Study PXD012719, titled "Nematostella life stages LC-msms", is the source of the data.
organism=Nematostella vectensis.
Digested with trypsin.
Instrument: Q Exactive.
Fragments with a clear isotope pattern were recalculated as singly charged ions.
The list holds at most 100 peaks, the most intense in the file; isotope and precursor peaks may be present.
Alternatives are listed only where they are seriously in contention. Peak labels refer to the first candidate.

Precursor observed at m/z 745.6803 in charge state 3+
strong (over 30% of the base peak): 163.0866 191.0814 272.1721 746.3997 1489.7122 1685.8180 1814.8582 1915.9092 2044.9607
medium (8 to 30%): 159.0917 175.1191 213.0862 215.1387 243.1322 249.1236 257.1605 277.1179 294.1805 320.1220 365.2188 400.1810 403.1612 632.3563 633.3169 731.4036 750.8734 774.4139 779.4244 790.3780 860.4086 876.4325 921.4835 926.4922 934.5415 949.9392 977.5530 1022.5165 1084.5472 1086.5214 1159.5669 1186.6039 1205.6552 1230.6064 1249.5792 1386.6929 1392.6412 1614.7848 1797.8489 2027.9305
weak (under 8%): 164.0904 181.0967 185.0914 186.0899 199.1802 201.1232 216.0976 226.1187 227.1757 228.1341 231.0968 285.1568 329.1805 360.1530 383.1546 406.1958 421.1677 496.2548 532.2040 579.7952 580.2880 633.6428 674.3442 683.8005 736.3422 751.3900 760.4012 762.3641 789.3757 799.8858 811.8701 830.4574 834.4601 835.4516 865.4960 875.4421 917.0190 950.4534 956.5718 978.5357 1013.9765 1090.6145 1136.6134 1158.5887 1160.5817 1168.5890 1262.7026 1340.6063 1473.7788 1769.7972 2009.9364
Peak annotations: 294.18 = y2 +FK; 365.22 = y3 +A; 496.25 = y4 +M; 633.32 = y5 +H; 762.36 = y6 +E; 875.44 = y7 +L; 1022.52 = y8 +F; 1159.57 = y9 +H; 580.29 = y9++; 1230.61 = y10 +A; 1386.69 = y12 +GV; 750.87 = y13++ +N; 1614.78 = y14 +N; 1685.82 = y15 +A; 1814.86 = y16 +E; 1915.91 = y17 +T; 2044.96 = y18 +E; 191.08 = b1 +(+43.01)-F; 320.12 = b2 +E; 421.17 = b3 +T; 1797.85 = y16-NH3; 949.94 = y17-NH3++; 2027.93 = y18-NH3; 1013.98 = y18-H2O++; 403.16 = b3-H2O; 532.20 = b4-H2O; 163.09 = a1; 213.09 = ET-H2O internal; 215.14 = LE-CO internal; 228.13 = GVA internal; 231.10 = ET internal; 243.13 = LE internal; 164.09 = a1 iso1
Assignment: (+43.01)-FETEANNGVAHFLEHMAFK - fairly confident
Modified residues: carbamylation on the N-terminus; Elemental formula: C100H143N27O30S; Error: -1.1 ppm; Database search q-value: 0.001; Residues the ladder does not order: G8-V9, F18-K19